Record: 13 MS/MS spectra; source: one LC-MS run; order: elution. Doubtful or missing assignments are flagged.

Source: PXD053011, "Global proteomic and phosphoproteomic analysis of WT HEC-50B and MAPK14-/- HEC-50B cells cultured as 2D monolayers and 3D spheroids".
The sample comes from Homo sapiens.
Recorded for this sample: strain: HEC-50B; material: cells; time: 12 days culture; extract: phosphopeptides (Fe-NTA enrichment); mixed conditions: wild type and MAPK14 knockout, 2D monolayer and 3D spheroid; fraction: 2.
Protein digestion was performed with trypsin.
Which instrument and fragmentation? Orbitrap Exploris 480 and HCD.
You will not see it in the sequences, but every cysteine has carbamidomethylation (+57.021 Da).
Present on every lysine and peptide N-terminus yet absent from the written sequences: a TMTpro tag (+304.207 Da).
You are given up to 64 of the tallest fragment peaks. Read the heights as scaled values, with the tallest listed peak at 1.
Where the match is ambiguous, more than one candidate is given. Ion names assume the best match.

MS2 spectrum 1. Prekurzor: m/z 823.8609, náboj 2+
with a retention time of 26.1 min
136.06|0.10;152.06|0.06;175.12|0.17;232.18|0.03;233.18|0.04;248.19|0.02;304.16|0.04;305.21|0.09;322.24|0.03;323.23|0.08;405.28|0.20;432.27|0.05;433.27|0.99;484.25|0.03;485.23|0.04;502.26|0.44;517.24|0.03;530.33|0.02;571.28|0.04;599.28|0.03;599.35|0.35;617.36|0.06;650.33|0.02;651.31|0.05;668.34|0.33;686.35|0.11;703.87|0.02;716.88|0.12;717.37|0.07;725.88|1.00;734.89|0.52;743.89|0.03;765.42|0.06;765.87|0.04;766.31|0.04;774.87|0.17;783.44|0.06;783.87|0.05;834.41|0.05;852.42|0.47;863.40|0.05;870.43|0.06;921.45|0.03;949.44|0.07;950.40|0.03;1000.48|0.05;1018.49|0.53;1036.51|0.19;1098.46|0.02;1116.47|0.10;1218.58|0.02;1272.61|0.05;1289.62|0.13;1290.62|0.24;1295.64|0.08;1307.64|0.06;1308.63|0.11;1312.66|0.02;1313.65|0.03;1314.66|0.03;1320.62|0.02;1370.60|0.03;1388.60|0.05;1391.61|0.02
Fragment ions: 175.12 (y_1 +R) | 304.16 (y_2 +E) | 502.26 (y_4 +PT) | 766.31 (y_6 +PS(+79.97)) | 950.40 (y_8 +PS) | 433.27 (b_1 +Q) | 530.33 (b_2 +P) | 484.25 (y_4-H2O) | 485.23 (y_4-NH3) | 571.28 (y_5-H3PO4) | 668.34 (y_6-H3PO4) | 852.42 (y_8-H3PO4) | 1116.47 (y_10-H3PO4) | 599.35 (b_3-H3PO4) | 783.44 (b_5-H3PO4) | 863.40 (b_5-H2O) | 405.28 (a_1) | 774.87 (precursor-H3PO4++) | 305.21 (whole tag)
Match: QPS(+79.97)PSPS(+79.97)PTER
Certainty: confident
Modified residues: phosphorylation on S3 and phosphorylation on S7
Explained intensity: 45%
Cleavages seen: 7 of 10

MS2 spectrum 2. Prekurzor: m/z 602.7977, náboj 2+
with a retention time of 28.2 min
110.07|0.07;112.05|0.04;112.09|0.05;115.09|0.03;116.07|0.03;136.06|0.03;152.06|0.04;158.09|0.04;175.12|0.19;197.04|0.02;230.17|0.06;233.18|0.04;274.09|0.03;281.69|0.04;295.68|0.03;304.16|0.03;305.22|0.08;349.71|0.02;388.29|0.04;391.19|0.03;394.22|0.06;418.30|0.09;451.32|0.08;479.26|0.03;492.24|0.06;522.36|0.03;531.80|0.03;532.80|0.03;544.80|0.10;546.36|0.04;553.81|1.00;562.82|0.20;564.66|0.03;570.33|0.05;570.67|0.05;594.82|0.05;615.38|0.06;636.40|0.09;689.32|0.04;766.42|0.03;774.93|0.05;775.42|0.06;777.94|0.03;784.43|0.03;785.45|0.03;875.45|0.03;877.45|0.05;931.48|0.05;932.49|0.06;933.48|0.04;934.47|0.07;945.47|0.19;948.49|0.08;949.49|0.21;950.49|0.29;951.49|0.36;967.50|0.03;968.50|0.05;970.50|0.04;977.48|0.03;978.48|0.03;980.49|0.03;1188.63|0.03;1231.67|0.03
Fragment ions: 175.12 (y_1 +R) | 304.16 (y_2 +E) | 391.19 (y_3 +S) | 492.24 (y_4 +T) | 418.30 (b_1 +L) | 546.36 (b_2 +Q) | 158.09 (y_1-NH3) | 689.32 (y_6-H3PO4) | 615.38 (b_3-H3PO4) | 553.81 (precursor-H3PO4++) | 112.09 (imm R-NH3) | 305.22 (whole tag)
Match: LQS(+79.97)TSER
Certainty: confident
Modified residues: phosphorylation on S3
Explained intensity: 34%
Cleavages seen: 6 of 6

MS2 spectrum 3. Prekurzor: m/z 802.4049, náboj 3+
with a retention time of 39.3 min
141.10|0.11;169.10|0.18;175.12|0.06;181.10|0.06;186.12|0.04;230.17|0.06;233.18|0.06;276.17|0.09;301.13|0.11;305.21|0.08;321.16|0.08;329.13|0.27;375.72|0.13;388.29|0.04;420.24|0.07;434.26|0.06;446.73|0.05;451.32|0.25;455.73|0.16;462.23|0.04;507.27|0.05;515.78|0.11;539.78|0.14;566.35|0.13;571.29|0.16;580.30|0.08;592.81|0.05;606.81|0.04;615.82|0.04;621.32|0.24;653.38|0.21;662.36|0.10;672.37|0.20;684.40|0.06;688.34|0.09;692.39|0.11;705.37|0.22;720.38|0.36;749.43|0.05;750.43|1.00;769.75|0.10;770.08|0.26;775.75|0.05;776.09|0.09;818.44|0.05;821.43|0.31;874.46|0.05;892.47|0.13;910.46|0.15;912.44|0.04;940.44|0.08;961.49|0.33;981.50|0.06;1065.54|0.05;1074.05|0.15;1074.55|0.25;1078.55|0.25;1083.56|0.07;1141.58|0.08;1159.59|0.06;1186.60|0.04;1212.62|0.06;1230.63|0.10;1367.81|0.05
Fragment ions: 175.12 (y_1 +R) | 276.17 (y_2 +T) | 462.23 (y_4 +GE) | 672.37 (y_6 +PL) | 434.26 (b_1 +E) | 940.44 (b_6) | 1367.81 (y_10-H3PO4) | 684.40 (y_10-H3PO4++) | 818.44 (b_10-H3PO4++) | 912.44 (a_6) | 769.75 (precursor-H3PO4+++) | 305.21 (whole tag) | 770.08 (precursor-H3PO4+++ iso1)
Match: EATSSCPPKS(+79.97)PLGETR
Certainty: fairly confident
Modified residues: phosphorylation on S10
Explained intensity: 14%
Cleavages seen: 6 of 15

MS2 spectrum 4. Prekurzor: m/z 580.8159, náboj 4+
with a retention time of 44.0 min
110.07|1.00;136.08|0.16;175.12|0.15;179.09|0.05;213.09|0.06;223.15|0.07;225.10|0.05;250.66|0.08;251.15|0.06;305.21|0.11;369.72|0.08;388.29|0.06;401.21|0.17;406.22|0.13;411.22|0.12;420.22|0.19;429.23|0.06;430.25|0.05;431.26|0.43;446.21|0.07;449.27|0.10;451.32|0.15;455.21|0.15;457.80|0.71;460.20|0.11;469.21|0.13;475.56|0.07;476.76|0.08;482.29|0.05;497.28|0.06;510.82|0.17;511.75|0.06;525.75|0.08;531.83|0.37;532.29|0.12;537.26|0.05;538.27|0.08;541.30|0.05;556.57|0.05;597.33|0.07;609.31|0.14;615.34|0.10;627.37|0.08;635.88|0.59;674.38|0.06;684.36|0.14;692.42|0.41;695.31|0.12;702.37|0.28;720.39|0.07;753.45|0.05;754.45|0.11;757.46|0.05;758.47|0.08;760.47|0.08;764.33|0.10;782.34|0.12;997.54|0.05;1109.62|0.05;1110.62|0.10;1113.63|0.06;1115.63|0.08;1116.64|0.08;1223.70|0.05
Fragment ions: 451.32 (y_1 +K) | 457.80 (y_5++) | 635.88 (y_9++) | 692.42 (y_10++ +L) | 469.21 (b_6++) | 525.75 (b_7++ +L) | 627.37 (y_9-NH3++) | 431.26 (b_2-H3PO4) | 615.34 (b_4-H3PO4) | 695.31 (b_4-H2O) | 702.37 (b_5-H3PO4) | 782.34 (b_5-H2O) | 420.22 (b_6-H3PO4++) | 460.20 (b_6-H2O++) | 476.76 (b_7-H3PO4++) | 597.33 (b_10-H3PO4++) | 223.15 (HL-CO internal) | 225.10 (SH internal) | 251.15 (HL internal) | 110.07 (imm H) | 305.21 (whole tag)
Match: GS(+79.97)PSSHLLGADHGLRK
Certainty: fairly confident
Next best: GSPS(+79.97)SHLLGADHGLRK (doubtful)
Localization is not certain.
Modified residues: phosphorylation on S2
Explained intensity: 55%
Cleavages seen: 4 of 15

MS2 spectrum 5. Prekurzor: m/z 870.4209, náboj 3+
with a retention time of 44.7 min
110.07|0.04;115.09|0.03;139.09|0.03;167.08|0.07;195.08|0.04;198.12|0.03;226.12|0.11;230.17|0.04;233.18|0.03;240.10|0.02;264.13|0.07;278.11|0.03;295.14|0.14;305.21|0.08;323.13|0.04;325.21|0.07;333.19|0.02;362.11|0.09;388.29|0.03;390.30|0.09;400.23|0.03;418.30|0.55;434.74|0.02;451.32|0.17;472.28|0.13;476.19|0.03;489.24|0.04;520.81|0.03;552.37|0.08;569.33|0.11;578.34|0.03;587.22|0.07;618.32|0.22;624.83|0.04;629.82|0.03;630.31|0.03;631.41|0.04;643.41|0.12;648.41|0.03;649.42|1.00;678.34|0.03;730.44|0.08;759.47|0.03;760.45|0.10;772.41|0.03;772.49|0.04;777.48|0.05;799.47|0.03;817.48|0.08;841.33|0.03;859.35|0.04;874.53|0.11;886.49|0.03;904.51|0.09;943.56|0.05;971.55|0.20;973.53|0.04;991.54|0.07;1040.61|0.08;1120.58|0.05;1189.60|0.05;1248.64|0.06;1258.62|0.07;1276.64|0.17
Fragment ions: 451.32 (y_1 +K) | 552.37 (y_2 +T) | 649.42 (y_3 +P) | 325.21 (y_3++) | 777.48 (y_4 +Q) | 874.53 (y_5 +P) | 618.32 (y_8++ +PPS(+79.97)) | 418.30 (b_1 +L) | 643.41 (b_3 +PQ) | 730.44 (b_4 +S) | 817.48 (b_5 +S) | 904.51 (b_6 +S) | 991.54 (b_7 +S) | 1120.58 (b_8 +E) | 631.41 (y_3-H2O) | 759.47 (y_4-H2O) | 760.45 (y_4-NH3) | 943.56 (y_6-H3PO4) | 472.28 (y_6-H3PO4++) | 1040.61 (y_7-H3PO4) | 520.81 (y_7-H3PO4++) | 569.33 (y_8-H3PO4++) | 799.47 (b_5-H2O) | 886.49 (b_6-H2O) | 973.53 (b_7-H2O) | 1189.60 (b_9-H2O) | 1276.64 (b_10-H3PO4) | 390.30 (a_1) | 198.12 (PQ-CO internal) | 226.12 (PQ internal) | 362.11 (S(+79.97)PP internal) | 587.22 (PPS(+79.97)PQ internal) | 305.21 (whole tag)
Match: LPQSSSSESS(+79.97)PPS(+79.97)PQPTK
Certainty: tentative
Next best: LPQSSSSES(+79.97)SPPS(+79.97)PQPTK (tentative)
Localization is not certain.

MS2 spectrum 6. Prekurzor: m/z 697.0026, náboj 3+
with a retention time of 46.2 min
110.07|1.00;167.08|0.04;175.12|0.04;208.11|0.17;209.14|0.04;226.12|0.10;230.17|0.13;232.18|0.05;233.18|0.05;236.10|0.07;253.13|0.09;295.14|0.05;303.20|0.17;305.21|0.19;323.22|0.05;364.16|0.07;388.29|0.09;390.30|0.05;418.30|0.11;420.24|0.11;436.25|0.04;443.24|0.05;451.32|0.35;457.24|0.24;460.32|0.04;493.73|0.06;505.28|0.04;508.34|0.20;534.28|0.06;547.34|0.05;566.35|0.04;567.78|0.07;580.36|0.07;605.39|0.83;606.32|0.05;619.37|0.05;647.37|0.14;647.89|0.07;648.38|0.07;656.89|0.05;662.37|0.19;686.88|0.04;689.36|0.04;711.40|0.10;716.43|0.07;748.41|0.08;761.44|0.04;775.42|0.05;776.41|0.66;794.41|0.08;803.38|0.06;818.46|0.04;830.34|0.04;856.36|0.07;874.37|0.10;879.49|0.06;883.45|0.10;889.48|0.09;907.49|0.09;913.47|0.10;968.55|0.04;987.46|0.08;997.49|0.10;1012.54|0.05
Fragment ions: 451.32 (y_1 +K) | 580.36 (y_2 +E) | 874.37 (b_5) | 987.46 (b_6 +L) | 689.36 (b_4-H3PO4) | 856.36 (b_5-H2O) | 889.48 (b_6-H3PO4) | 305.21 (whole tag)
Match: S(+79.97)PMSSLQIS(+79.97)NEK
Certainty: tentative
Next best: SPMS(+79.97)SLQIS(+79.97)NEK (doubtful); SPMSS(+79.97)LQIS(+79.97)NEK (doubtful)
Localization is not certain.

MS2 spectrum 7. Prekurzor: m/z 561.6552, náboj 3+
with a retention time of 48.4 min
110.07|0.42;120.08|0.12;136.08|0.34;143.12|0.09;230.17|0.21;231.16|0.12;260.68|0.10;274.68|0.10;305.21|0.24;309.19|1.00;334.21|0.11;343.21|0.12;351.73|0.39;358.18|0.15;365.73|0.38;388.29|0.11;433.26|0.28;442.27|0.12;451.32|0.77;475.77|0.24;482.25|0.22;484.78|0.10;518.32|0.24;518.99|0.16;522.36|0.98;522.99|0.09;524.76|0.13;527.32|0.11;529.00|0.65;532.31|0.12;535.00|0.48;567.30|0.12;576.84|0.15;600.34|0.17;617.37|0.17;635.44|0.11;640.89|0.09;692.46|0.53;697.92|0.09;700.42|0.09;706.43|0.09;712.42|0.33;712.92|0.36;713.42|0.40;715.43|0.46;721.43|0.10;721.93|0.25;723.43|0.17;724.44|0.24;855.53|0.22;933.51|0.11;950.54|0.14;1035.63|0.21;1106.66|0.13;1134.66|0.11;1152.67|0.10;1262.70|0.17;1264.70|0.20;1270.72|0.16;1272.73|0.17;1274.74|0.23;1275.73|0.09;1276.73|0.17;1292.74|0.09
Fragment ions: 451.32 (y_1 +K) | 522.36 (y_2 +A) | 635.44 (y_3 +I) | 692.46 (y_4 +G) | 855.53 (y_5 +Y) | 231.16 (b_1++ +R) | 274.68 (b_2++ +S) | 358.18 (b_3++ +S(+79.97)) | 524.76 (b_6++ +LYG) | 617.37 (b_3-H3PO4) | 309.19 (b_3-H3PO4++) | 365.73 (b_4-H3PO4++) | 950.54 (b_6-H3PO4) | 475.77 (b_6-H3PO4++) | 532.31 (b_7-H3PO4++) | 1134.66 (b_8-H3PO4) | 529.00 (precursor-H3PO4+++) | 136.08 (imm Y) | 305.21 (whole tag)
Match: RSS(+79.97)LYGIAK
Certainty: fairly confident
Modified residues: phosphorylation on S3
Explained intensity: 43%
Cleavages seen: 8 of 8

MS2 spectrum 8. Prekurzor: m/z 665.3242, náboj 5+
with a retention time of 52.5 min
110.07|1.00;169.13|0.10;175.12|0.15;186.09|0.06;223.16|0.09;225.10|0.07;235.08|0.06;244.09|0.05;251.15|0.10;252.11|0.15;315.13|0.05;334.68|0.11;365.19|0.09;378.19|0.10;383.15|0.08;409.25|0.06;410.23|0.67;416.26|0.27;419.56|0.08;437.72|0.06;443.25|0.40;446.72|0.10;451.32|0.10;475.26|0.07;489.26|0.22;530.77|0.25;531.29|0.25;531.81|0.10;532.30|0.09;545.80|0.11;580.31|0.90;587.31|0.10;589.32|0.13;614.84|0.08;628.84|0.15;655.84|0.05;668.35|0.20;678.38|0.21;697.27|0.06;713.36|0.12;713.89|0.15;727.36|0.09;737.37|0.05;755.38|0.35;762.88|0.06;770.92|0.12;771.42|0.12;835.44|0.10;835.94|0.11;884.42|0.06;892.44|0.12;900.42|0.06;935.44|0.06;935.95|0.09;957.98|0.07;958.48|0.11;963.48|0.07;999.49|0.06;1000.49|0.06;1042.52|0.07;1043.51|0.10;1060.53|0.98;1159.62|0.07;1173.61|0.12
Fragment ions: 175.12 (y_1 +R) | 416.26 (y_3 +LQ) | 531.29 (y_4 +D) | 668.35 (y_5 +H) | 334.68 (y_5++) | 755.38 (y_6 +S) | 378.19 (y_6++) | 892.44 (y_7 +H) | 446.72 (y_7++) | 963.48 (y_8 +A) | 1060.53 (y_9 +P) | 530.77 (y_9++) | 1173.61 (y_10 +L) | 587.31 (y_10++) | 655.84 (y_11++ +H) | 935.44 (y_16++) | 409.25 (b_4++) | 489.26 (b_5++ +C) | 545.80 (b_6++ +I) | 727.36 (b_9++ +S(+79.97)PV) | 762.88 (b_10++ +A) | 884.42 (b_12++ +NE) | 737.37 (y_6-H2O) | 437.72 (y_7-H2O++) | 1042.52 (y_9-H2O) | 1043.51 (y_9-NH3) | 1159.62 (b_7-H3PO4) | 580.31 (b_7-H3PO4++) | 628.84 (b_8-H3PO4++) | 678.38 (b_9-H3PO4++) | 713.89 (b_10-H3PO4++) | 770.92 (b_11-H3PO4++) | 835.44 (b_12-H3PO4++) | 957.98 (b_14-H3PO4++) | 186.09 (AN internal) | 223.16 (HL-CO internal) | 225.10 (HS internal) | 244.09 (NE internal) | 251.15 (HL internal) | 252.11 (NH internal) | 315.13 (ANE internal) | 365.19 (NHL internal) | 383.15 (MNH internal) | 110.07 (imm H) | 771.42 (b_11-H3PO4++ iso1) | 835.94 (b_12-H3PO4++ iso1) | 935.95 (y_16++ iso1) | 958.48 (b_14-H3PO4++ iso1)
Match: RLNECIS(+79.97)PVANEMNHLPAHSHDLQR
Certainty: confident
Modified residues: phosphorylation on S7
Explained intensity: 78%
Cleavages seen: 16 of 24

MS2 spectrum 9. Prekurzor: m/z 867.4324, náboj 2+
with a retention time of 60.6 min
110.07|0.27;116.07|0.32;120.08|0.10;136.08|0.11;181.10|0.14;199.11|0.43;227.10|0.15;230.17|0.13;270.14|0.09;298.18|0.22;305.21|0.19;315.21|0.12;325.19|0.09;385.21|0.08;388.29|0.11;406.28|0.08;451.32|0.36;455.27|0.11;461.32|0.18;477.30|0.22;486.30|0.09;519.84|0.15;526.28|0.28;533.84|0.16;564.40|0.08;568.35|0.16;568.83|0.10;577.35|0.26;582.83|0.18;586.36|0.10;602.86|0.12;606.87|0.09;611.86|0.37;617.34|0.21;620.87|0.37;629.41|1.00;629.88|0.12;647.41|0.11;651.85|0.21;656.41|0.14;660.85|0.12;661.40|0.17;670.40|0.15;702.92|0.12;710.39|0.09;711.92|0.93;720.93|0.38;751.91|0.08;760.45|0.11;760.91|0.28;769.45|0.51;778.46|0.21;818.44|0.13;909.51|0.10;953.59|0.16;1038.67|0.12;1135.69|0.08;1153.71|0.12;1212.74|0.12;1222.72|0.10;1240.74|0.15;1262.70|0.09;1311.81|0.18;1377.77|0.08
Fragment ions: 116.07 (y_1 +P) | 461.32 (b_1 +R) | 526.28 (b_6++) | 582.83 (b_7++ +L) | 199.11 (y_2-H3PO4) | 298.18 (y_3-H3PO4) | 385.21 (y_4-H3PO4) | 909.51 (y_9-H3PO4) | 629.41 (b_3-H3PO4) | 953.59 (b_6-H3PO4) | 477.30 (b_6-H3PO4++) | 533.84 (b_7-H3PO4++) | 1153.71 (b_8-H3PO4) | 577.35 (b_8-H3PO4++) | 617.34 (b_8-H2O++) | 1240.74 (b_9-H3PO4) | 620.87 (b_9-H3PO4++) | 660.85 (b_9-H2O++) | 670.40 (b_10-H3PO4++) | 710.39 (b_10-H2O++) | 760.91 (b_11-H3PO4++) | 818.44 (precursor-H3PO4++) | 325.19 (PLN internal) | 305.21 (whole tag)
Match: RVS(+79.97)PLNLSSVT(+79.97)P
Certainty: confident
Modified residues: phosphorylation on S3 and phosphorylation on T11
Explained intensity: 44%
Cleavages seen: 4 of 11

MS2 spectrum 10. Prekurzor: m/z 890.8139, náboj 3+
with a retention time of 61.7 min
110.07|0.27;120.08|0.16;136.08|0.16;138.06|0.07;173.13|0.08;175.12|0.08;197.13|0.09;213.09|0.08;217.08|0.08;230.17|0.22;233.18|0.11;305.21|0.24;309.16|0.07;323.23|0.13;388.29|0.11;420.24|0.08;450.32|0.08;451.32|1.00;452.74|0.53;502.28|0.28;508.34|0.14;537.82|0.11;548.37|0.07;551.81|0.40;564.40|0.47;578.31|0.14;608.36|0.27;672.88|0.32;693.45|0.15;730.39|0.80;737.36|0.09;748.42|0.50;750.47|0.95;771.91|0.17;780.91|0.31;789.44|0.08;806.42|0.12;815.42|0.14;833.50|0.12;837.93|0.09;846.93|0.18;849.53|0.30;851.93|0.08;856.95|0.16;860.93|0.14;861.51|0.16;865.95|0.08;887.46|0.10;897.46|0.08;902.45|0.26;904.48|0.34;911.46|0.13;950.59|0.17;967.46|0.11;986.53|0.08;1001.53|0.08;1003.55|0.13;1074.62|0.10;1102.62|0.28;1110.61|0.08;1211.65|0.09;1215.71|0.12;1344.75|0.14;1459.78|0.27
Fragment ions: 451.32 (y_1 +K) | 564.40 (y_2 +I) | 693.45 (y_3 +E) | 750.47 (y_4 +G) | 849.53 (y_5 +V) | 950.59 (y_6 +T) | 1110.61 (y_7 +C) | 1211.65 (y_8 +T) | 420.24 (b_1 +D) | 904.48 (b_5) | 452.74 (b_5++) | 1003.55 (b_6 +V) | 502.28 (b_6++) | 1102.62 (b_7 +V) | 551.81 (b_7++) | 1215.71 (b_8 +L) | 608.36 (b_8++) | 1344.75 (b_9 +E) | 672.88 (b_9++) | 1459.78 (b_10 +D) | 730.39 (b_10++) | 780.91 (b_11++ +T) | 860.93 (b_12++ +C) | 911.46 (b_13++ +T) | 887.46 (b_5-NH3) | 986.53 (b_6-NH3) | 771.91 (b_11-H2O++) | 902.45 (b_13-H2O++) | 1074.62 (a_7) | 217.08 (DT internal) | 305.21 (whole tag)
Match: DRNVDVVLEDTCTVGEIK
Certainty: confident
Modified residues: only the fixed ones
Explained intensity: 68%
Cleavages seen: 14 of 17

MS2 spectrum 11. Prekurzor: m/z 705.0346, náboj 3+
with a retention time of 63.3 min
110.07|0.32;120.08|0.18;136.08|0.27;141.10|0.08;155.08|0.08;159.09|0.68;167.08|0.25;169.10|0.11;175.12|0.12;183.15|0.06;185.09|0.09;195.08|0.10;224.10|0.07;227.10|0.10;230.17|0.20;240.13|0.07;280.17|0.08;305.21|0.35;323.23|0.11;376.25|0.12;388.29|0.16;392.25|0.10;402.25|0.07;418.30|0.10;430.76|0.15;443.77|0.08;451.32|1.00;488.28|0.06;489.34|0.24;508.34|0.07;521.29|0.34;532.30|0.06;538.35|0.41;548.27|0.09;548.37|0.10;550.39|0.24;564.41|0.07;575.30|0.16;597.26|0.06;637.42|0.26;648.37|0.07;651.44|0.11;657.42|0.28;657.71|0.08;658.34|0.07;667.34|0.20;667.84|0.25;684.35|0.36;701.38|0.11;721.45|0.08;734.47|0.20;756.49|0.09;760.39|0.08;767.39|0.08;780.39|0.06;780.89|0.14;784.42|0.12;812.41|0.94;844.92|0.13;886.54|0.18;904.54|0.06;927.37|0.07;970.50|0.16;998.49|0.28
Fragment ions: 451.32 (y_1 +K) | 550.39 (y_2 +V) | 637.42 (y_3 +S) | 734.47 (y_4 +P) | 392.25 (b_1 +S) | 521.29 (b_2 +E) | 684.35 (b_3 +Y) | 812.41 (b_4 +Q) | 998.49 (b_5 +W) | 402.25 (y_5-H3PO4++) | 904.54 (y_6-H3PO4) | 784.42 (a_4) | 970.50 (a_5) | 167.08 (PS-H2O internal) | 185.09 (PS internal) | 136.08 (imm Y) | 159.09 (imm W) | 305.21 (whole tag)
Match: SEYQWITS(+79.97)PSVK
Certainty: fairly confident
Next best: SEYQWIT(+79.97)SPSVK (doubtful)
Localization is not certain.
Modified residues: phosphorylation on S8
Explained intensity: 50%
Cleavages seen: 9 of 11

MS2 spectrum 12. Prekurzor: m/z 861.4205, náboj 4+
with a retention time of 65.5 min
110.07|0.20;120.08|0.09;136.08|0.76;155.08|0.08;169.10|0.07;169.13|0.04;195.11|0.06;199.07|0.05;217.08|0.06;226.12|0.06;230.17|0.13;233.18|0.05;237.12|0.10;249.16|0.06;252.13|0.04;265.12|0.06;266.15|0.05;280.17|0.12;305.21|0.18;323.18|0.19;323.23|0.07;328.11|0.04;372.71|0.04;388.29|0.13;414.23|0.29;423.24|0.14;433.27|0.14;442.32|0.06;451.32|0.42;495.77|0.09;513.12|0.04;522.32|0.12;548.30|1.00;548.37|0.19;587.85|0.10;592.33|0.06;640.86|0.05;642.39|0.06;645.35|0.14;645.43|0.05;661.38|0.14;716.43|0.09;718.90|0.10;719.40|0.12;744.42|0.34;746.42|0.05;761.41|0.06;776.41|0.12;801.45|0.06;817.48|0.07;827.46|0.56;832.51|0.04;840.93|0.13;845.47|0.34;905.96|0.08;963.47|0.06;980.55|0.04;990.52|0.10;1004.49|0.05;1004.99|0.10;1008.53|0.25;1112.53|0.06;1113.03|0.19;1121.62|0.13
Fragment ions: 451.32 (y_1 +K) | 442.32 (y_2++ +K) | 587.85 (y_4++ +MC) | 661.38 (y_5++ +F) | 718.90 (y_6++ +D) | 776.41 (y_7++ +D) | 840.93 (y_8++ +E) | 433.27 (b_1 +Q) | 548.30 (b_2 +D) | 645.35 (b_3 +P) | 744.42 (b_4 +V) | 845.47 (b_5 +T) | 1008.53 (b_6 +Y) | 1121.62 (b_7 +I) | 1004.49 (y_11-H3PO4++) | 1112.53 (y_13-H3PO4++) | 827.46 (b_5-H2O) | 990.52 (b_6-H2O) | 716.43 (a_4) | 199.07 (SE-H2O internal) | 217.08 (SE internal) | 237.12 (TY-CO internal) | 265.12 (TY internal) | 513.12 (SET(+79.97)D internal) | 120.08 (imm F) | 136.08 (imm Y) | 305.21 (whole tag) | 719.40 (y_6++ iso1) | 1004.99 (y_11-H3PO4++ iso1)
Match: QDPVTYISET(+79.97)DEEDDFMCKK
Certainty: leaning
Next best: QDPVTYIS(+79.97)ETDEEDDFMCKK (doubtful)
Localization is not certain.

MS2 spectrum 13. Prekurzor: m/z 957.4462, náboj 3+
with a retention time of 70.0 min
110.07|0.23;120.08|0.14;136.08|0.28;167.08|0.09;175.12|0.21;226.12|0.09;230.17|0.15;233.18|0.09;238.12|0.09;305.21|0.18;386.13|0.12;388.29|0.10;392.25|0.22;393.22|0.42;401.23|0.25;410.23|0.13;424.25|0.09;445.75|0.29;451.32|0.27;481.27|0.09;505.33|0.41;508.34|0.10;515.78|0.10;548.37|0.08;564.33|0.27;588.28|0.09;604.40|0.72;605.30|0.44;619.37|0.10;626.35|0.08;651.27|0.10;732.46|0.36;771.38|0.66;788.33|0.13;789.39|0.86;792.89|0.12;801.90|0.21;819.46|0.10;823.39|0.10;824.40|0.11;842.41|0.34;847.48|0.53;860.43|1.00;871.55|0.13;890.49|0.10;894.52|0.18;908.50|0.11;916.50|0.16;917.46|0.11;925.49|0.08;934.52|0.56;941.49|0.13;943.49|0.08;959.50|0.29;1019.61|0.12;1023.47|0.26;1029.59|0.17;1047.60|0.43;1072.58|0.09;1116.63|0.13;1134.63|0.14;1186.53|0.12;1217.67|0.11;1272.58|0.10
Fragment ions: 175.12 (y_1 +R) | 393.22 (y_3 +AF) | 605.30 (y_5 +PD) | 789.39 (y_7 +PS) | 860.43 (y_8 +A) | 959.50 (y_9 +V) | 1072.58 (y_10 +L) | 392.25 (b_1 +S) | 505.33 (b_2 +L) | 604.40 (b_3 +V) | 732.46 (b_4 +Q) | 847.48 (b_5 +D) | 934.52 (b_6 +S) | 1047.60 (b_7 +L) | 1134.63 (b_8 +S) | 588.28 (y_5-NH3) | 771.38 (y_7-H2O) | 842.41 (y_8-H2O) | 941.49 (y_9-H2O) | 916.50 (b_6-H2O) | 1029.59 (b_7-H2O) | 1116.63 (b_8-H2O) | 1217.67 (b_9-H2O) | 1019.61 (a_7) | 120.08 (imm F) | 305.21 (whole tag)
Match: SLVQDSLSTNS(+79.97)S(+79.97)DLVAPSPDAFR
Certainty: leaning
Next best: SLVQDSLST(+79.97)NSS(+79.97)DLVAPSPDAFR (doubtful); SLVQDSLST(+79.97)NS(+79.97)SDLVAPSPDAFR (doubtful)
Localization is not certain.